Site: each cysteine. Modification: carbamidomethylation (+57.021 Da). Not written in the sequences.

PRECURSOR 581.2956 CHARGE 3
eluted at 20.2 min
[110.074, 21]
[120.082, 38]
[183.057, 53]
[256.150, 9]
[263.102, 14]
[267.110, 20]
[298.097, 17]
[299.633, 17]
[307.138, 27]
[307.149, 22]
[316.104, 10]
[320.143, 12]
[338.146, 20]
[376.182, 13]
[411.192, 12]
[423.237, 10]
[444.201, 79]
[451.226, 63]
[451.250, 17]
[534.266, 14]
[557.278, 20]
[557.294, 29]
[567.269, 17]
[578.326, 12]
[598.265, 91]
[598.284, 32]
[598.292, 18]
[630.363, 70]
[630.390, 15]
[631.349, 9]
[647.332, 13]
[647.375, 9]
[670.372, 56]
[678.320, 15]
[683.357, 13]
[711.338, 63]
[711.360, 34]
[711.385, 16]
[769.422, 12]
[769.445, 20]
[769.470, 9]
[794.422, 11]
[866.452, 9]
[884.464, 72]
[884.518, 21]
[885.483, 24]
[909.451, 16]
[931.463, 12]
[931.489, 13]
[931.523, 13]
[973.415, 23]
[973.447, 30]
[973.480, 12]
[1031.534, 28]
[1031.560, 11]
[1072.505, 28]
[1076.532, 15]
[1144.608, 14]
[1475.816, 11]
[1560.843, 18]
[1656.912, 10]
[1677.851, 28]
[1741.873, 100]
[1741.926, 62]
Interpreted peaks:
110.07  imm. H
120.08  imm. F
263.10  int. FD
267.11  b2
298.10  int. HC
299.63  b5^2
307.14  y2
338.15  b3
423.24  a4
444.20  y3
451.23  b4
534.27  b5-64
557.29  y4
598.27  b5
670.37  y5
683.36  a6
711.36  b6
769.45  y6
794.42  b7-64
866.45  y7-18
884.46  y7
909.45  b8-64
973.45  b8
1031.53  y8
1072.51  b9
1144.61  y9
1741.87  parent
Leading candidate: HEALM[+15.9949]LFDVLLHCK
Confidence: 50%
Also possible: HEALM[+15.9949]LFDVLIHCK 50%
The sequence fits with Ile and with Leu.

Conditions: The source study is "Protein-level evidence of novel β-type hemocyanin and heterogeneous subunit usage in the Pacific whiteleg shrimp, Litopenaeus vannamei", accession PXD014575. The origin of the sample is Penaeus vannamei. Sample details: material: hemolymph. Proteolysis was carried out with trypsin. The instrument used was TripleTOF 5600.